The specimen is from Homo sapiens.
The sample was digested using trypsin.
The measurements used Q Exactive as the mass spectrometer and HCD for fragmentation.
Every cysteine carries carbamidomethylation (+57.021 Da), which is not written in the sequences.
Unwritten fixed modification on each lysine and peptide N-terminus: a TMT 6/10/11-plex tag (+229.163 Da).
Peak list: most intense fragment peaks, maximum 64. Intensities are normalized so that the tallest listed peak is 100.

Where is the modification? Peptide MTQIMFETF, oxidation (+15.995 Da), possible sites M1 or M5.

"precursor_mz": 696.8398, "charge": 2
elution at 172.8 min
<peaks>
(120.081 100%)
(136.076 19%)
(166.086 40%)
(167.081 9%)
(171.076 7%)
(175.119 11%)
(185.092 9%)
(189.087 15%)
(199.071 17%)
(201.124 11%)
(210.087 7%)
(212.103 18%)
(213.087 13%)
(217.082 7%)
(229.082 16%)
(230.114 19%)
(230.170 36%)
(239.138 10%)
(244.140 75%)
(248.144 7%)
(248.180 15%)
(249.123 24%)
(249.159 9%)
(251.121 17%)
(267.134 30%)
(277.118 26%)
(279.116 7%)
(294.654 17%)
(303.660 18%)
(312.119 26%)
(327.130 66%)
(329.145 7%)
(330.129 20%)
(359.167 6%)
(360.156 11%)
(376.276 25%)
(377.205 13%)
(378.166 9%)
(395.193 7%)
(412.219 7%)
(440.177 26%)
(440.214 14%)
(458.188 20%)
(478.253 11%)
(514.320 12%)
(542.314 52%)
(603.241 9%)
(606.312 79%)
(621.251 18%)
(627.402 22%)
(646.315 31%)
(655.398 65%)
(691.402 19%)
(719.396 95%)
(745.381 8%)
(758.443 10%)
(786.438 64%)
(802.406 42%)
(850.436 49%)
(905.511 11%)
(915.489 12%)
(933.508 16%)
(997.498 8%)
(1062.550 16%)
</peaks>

M1, not M5, is consistent with b(1) at 377.205, b(3) at 606.312 and b(4) at 719.396. The modification sits at M1, so the peptide is M[Oxidation]TQIMFETF.

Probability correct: 0.99
Marked peaks: {"166.086": "y(1)", "267.134": "y(2)", "377.205": "b(1)", "478.253": "b(2)", "606.312": "b(3)", "719.396": "b(4)", "850.436": "b(5)", "997.498": "b(6)", "249.123": "y(2)-H2O", "378.166": "y(3)-H2O", "542.314": "b(3)-CH4SO", "655.398": "b(4)-CH4SO", "786.438": "b(5)-CH4SO", "933.508": "b(6)-CH4SO", "1062.550": "b(7)-CH4SO", "691.402": "a(4)", "120.081": "immonium F", "230.170": "cleaved tag"}